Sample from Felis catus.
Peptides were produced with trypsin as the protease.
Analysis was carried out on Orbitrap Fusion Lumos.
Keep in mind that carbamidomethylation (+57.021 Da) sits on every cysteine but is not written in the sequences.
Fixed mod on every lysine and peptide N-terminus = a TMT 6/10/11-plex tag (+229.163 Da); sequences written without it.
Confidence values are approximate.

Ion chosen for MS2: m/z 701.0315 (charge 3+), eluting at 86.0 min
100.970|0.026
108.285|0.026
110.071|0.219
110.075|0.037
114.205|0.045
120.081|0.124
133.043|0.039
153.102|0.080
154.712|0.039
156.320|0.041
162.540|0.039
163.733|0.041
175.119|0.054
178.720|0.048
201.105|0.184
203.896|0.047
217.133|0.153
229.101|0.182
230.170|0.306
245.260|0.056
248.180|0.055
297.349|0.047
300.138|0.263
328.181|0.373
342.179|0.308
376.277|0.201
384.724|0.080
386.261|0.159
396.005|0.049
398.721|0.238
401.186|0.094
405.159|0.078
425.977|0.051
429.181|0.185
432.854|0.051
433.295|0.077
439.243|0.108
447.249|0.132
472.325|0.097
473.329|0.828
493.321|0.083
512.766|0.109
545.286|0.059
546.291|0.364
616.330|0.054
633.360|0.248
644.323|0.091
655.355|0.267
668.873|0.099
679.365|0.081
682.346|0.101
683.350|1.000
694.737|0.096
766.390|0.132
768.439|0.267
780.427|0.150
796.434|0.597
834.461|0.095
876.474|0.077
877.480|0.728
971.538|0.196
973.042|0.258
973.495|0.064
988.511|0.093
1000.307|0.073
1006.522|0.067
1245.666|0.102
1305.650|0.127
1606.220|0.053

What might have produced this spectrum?
GVCHIPMAEPFCPK
Confidence in the match: 99%
Competing matches: none

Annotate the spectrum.
683.350 = b4, 473.329 = y2, 877.480 = y5, 796.434 = b5, 546.291 = b3, 342.179 = b4^2, 230.170 = whole tag, 768.439 = a5, 655.355 = a4, 300.138 = internal-PMA, 633.360 = y3, 398.721 = b5^2, 110.071 = imm(H), 376.277 = y1, 429.181 = internal-PMAE, 201.105 = internal-PM-CO, 229.101 = internal-PM, 386.261 = b2, 780.427 = y4, 447.249 = b6^2, 1305.650 = y9, 120.081 = imm(F), 512.766 = b7^2, 439.243 = y5^2, 988.511 = y6-H2O, 644.323 = y9-H2O^2, 405.159 = internal-PFC, 1006.522 = y6, 616.330 = y3-NH3, 133.043 = imm(C(cam))

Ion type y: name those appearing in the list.
y1, y2, y3, y4, y5, y6 and y9.

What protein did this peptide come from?
S-methyl-5'-thioadenosine phosphorylase (MTAP, A0ABI7Y5T0), residues 134 to 147.

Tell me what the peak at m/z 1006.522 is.
The ion y6 accounts for m/z 1006.522: the last 6 residues (EPFCPK), charge 1+.

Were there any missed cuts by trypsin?
Zero.